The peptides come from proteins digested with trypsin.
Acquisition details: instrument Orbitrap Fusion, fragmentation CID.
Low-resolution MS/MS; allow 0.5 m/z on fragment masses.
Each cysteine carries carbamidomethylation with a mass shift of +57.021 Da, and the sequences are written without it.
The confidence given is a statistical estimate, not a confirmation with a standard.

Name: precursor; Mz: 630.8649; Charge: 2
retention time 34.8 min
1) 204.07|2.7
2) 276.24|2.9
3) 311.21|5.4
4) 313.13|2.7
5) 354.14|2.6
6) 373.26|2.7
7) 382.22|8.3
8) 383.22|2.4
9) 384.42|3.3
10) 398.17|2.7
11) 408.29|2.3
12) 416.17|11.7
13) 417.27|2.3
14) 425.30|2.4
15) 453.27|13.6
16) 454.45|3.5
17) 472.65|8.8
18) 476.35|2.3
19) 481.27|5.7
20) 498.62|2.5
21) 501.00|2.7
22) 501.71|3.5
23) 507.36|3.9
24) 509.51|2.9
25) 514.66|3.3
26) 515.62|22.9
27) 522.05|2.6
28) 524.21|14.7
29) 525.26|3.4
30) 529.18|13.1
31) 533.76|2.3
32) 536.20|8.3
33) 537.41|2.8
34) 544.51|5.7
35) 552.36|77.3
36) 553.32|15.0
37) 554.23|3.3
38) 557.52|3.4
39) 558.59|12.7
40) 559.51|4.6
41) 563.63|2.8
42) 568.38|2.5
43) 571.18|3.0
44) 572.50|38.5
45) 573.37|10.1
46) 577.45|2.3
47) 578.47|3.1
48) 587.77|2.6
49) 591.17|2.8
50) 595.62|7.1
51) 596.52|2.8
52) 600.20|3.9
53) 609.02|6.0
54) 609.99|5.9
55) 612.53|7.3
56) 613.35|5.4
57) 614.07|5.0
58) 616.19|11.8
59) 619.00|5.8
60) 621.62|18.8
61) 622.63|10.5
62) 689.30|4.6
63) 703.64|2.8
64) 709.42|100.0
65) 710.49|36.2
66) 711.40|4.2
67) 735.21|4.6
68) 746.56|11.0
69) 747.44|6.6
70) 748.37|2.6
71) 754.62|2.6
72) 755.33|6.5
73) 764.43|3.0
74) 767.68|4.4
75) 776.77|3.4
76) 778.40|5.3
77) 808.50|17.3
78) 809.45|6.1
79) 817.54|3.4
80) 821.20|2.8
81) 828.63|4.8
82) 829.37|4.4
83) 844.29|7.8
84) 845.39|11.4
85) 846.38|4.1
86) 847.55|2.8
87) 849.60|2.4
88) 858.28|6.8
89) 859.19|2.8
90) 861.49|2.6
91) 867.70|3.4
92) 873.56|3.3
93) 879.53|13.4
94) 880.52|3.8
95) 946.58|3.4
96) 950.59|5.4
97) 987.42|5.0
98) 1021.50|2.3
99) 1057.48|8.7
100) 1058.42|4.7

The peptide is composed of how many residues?
It has 14 residues.

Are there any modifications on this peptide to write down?
No reportable modification.

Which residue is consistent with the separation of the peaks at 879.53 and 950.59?
Gap of 71.06 observed, consistent with residue mass 71.04 for alanine (A).

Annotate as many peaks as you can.
y(3) +TPR (373.26), y(7) (709.42), y(8) +V (808.50), y(9) +A (879.53), y(10) +A (950.59), y(11) +A (1021.50), b(4) (311.21), b(5) +A (382.22), b(6) +A (453.27), b(7) +V (552.36), b(9) +PP (746.56), b(10) +A (817.54), y(9)-H2O (861.49), a(6) (425.30), b(5) isotope (383.22), b(6) isotope (454.45), b(7) isotope (553.32), y(7) isotope (710.49), b(9) isotope (747.44), y(8) isotope (809.45), y(9) isotope (880.52)

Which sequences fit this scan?
  APAAAAVPPAATPR	0.99

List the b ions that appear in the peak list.
b4, b5, b6, b7, b9 and b10.

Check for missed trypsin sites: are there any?
No.

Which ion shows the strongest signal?
m/z 709.42 corresponds to y(7), i.e. the last 7 residues (PPAATPR), charge 1+.